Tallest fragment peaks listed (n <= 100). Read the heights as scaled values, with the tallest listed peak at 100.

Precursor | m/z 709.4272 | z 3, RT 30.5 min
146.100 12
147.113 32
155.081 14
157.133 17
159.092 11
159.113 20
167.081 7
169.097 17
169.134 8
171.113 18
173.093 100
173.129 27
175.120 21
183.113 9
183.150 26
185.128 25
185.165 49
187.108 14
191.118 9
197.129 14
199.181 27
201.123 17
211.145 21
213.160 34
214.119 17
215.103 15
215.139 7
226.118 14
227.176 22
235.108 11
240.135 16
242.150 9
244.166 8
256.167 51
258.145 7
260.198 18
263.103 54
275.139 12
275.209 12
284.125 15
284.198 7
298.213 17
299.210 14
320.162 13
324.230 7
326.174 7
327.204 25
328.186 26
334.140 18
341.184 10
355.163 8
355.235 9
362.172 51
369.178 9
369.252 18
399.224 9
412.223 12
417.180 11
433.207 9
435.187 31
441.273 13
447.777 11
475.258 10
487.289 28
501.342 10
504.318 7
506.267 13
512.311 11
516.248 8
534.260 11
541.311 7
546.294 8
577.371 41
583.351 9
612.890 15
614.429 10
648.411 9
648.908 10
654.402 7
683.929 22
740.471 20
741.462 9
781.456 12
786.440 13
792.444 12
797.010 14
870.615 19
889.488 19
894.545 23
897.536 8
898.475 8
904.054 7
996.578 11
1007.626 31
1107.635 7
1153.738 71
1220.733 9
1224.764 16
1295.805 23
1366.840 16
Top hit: TAFDVILAAAPADKKIQIIK
Confidence: 0.99
Mods: none
Formula: C99H168N24O27
Explained intensity: 49%
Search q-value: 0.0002
From protein: Multifunctional fusion protein (rplJL, A0A0K2G9H7)
Position in protein: 243-262
Taxon: Nitrospira moscoviensis
Residues the ladder does not order: T1-A2, P11-D13, Q17-I18
Matched peaks:
147.113  y1
260.198  y2
501.342  y4
614.429  y5
870.615  y7
1153.738  y10
577.371  y10++
1224.764  y11
612.890  y11++
1295.805  y12
648.411  y12++
1366.840  y13
683.929  y13++
740.471  y14++
797.010  y15++
904.054  y17++
173.093  b2
320.162  b3
435.187  b4
534.260  b5
155.081  b2-H2O
417.180  b4-H2O
516.248  b5-H2O
506.267  a5
214.119  int(AAA)
240.135  int(AAP)
256.167  int(LAA)
284.125  int(PAD)
298.213  int(ILA)
327.204  int(LAAA)
328.186  int(DVI)
334.140  int(AFD)
355.163  int(APAD)
355.235  int(IQI)
362.172  int(FDV)
369.252  int(ILAA)
412.223  int(PADK)
433.207  int(AFDV)
441.273  int(DVIL)
475.258  int(FDVI)
648.908  y12++ isotope

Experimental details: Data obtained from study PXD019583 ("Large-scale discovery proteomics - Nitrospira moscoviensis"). This one is from Nitrospira moscoviensis. The sample: strain: M-1; genome: NZ_CP011801.1; material: cells; medium: NOB mineral salts medium with nitrite; setting: membrane bioreactor, steady state; extract: membrane protein fraction (DDM solubilised). Protease for the digest: trypsin. Spectra from Q Exactive.